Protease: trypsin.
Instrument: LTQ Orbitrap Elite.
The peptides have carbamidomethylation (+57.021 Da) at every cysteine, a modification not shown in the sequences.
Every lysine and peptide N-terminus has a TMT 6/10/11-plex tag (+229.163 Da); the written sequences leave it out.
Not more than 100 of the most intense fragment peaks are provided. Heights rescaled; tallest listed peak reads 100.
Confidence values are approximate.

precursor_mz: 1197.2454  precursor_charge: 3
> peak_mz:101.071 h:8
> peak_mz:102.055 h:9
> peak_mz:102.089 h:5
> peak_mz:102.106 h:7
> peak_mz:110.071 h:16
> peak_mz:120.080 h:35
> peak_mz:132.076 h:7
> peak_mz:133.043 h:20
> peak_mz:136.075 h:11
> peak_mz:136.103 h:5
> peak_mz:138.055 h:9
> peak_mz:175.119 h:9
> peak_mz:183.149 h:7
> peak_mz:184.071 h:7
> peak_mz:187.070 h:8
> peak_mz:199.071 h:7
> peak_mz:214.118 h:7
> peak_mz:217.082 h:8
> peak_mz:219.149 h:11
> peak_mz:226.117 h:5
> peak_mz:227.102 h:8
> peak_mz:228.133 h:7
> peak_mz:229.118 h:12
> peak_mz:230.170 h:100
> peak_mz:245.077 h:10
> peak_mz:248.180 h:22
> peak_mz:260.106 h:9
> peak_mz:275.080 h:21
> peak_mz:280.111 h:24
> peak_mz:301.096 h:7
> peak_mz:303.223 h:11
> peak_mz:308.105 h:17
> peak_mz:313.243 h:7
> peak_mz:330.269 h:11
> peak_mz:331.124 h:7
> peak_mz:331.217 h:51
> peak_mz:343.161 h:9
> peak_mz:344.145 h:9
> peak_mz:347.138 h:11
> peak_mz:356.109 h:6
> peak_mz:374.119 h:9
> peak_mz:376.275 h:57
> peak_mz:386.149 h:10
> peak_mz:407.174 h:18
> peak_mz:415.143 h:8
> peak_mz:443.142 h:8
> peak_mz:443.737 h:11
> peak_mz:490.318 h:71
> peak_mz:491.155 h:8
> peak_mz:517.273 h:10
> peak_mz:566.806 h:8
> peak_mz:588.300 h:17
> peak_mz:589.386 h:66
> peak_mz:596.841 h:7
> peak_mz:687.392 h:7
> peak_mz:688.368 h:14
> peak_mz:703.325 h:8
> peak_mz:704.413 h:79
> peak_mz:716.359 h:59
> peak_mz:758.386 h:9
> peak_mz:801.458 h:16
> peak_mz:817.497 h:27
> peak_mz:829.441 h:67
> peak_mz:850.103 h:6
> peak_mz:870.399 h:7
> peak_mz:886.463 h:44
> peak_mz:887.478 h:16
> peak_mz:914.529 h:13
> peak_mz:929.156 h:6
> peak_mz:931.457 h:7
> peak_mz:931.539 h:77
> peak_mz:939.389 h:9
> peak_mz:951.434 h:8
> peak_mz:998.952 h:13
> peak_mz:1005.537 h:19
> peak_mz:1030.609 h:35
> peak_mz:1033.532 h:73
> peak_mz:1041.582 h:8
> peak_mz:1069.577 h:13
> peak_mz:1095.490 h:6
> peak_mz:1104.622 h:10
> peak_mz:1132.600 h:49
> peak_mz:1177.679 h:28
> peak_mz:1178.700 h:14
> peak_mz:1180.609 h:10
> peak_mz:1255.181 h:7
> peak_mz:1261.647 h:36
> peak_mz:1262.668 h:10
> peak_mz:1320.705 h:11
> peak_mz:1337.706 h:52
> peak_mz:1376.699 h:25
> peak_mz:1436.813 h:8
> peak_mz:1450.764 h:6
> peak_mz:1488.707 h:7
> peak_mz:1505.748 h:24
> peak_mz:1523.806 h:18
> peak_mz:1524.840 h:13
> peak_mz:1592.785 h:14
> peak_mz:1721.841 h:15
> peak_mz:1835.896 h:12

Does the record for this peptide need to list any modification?
No, there is none to report.

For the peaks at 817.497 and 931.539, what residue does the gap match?
The residue mass of asparagine (N) is 114.043, which matches the gap of 114.042.

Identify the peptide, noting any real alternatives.
TPCQIGFVEDESENCASVCFVNLDVNK, 99%

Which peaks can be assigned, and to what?
376.275 (y1), 490.318 (y2), 589.386 (y3), 704.413 (y4), 817.497 (y5), 931.539 (y6), 1030.609 (y7), 1177.679 (y8), 1337.706 (y9), 1523.806 (y11), 331.217 (b1), 588.300 (b3), 716.359 (b4), 829.441 (b5), 886.463 (b6), 1033.532 (b7), 1132.600 (b8), 1261.647 (b9), 687.392 (y4-NH3), 303.223 (a1), 688.368 (a4), 1005.537 (a7), 199.071 (int. ES-H2O), 214.118 (int. VN), 217.082 (int. ES), 228.133 (int. NL), 229.118 (int. VE), 245.077 (int. ED), 260.106 (int. VC), 275.080 (int. NC), 280.111 (int. CF-CO), 308.105 (int. CF), 331.124 (int. SEN), 343.161 (int. NLD), 344.145 (int. VED), 347.138 (int. SVC), 356.109 (int. EDE-H2O), 374.119 (int. EDE), 386.149 (int. PCQ), 407.174 (int. VCF), 491.155 (int. SENC), 703.325 (int. PCQIGF), 101.071 (immonium Q), 102.055 (immonium E), 120.080 (immonium F), 133.043 (immonium C(cam)), 230.170 (whole tag)

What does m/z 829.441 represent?
That peak, m/z 829.441, is b5: the first 5 residues (TPCQI), charge 1+.

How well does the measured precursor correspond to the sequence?
From the calculated m/z, 1197.2386, an error of +5.7 ppm follows.